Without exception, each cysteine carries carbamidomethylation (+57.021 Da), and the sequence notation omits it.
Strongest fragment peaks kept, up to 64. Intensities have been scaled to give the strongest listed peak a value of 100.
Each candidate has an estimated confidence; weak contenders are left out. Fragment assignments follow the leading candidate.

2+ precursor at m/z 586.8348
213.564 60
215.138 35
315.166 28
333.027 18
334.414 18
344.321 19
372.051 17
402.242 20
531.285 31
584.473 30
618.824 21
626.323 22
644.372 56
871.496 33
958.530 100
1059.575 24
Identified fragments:
215.138  b2
315.166  int SGK[Acetyl]
402.242  y3
531.285  y4
644.372  y5
871.496  y7
958.530  y8
1059.575  y9
Proposed peptide: LTSGK[Acetyl]LENLR (confidence 99%)
Mods: acetylation on K5
Calculated monoisotopic mass: 1171.6561 Da
Explained intensity: 61%
Backbone bonds with an ion: 6 of 9
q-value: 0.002
Source protein: Probable ATP-dependent RNA helicase DDX52 (DDX52, Q9Y2R4)
Taxon: Homo sapiens
Measured neutral mass: 1171.655 Da

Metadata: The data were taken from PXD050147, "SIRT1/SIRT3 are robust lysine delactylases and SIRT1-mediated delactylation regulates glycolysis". Sampled organism(s): Homo sapiens. Sample details: strain: HepG2; material: cells; health: hepatoblastoma; genotype: wild type; extract: lysine acetylation peptide enrichment (pan anti-Kac). The proteins had been digested by trypsin. Spectra were recorded on Q Exactive HF using HCD fragmentation.